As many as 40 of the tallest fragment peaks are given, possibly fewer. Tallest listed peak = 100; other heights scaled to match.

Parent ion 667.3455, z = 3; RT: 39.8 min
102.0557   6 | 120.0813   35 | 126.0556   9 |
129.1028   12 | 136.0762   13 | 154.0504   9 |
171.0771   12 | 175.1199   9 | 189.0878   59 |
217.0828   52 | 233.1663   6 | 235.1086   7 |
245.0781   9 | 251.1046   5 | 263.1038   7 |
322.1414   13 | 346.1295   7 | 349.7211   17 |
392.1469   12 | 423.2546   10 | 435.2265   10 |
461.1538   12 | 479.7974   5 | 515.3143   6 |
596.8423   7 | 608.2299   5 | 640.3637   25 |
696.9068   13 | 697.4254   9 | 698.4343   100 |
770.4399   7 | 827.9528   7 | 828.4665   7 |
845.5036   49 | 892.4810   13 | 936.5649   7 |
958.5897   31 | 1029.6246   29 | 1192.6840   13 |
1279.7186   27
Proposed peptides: {"SEEDFISYALFPQVAKR": "99%"}
Explained intensity: 89%; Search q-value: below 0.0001; Protein: Oxaloacetate decarboxylase, alpha subunit (SAMN02745219_01775, A0A1M6GL86); Position in protein: 419-435; Residues whose order the peaks leave open: S1-E2, P12-K16
Fragment matches:
- imm(E), 102.0557
- imm(F), 120.0813
- imm(Y), 136.0762
- y1, 175.1199
- a2, 189.0878
- b2, 217.0828
- internal-YA, 235.1086
- internal-ED, 245.0781
- internal-SY, 251.1046
- internal-DF, 263.1038
- internal-SYA, 322.1414
- b3, 346.1295
- y6^2, 349.7211
- internal-EDF, 392.1469
- y7^2, 423.2546
- internal-ISYA, 435.2265
- b4, 461.1538
- y8^2, 479.7974
- y9^2, 515.3143
- y10^2, 596.8423
- y11^2, 640.3637
- y12^2, 696.9068
- y6, 698.4343
- y13^2, 770.4399
- y14^2, 827.9528
- y7, 845.5036
- y15^2, 892.4810
- y8, 958.5897
- y9, 1029.6246
- y10, 1192.6840
- y11, 1279.7186

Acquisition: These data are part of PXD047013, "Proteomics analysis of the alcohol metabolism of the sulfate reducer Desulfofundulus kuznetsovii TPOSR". Biological source: Desulfofundulus sp. TPOSR. Peptides were produced with trypsin as the protease. Acquisition details: instrument Orbitrap Exploris 480, fragmentation HCD.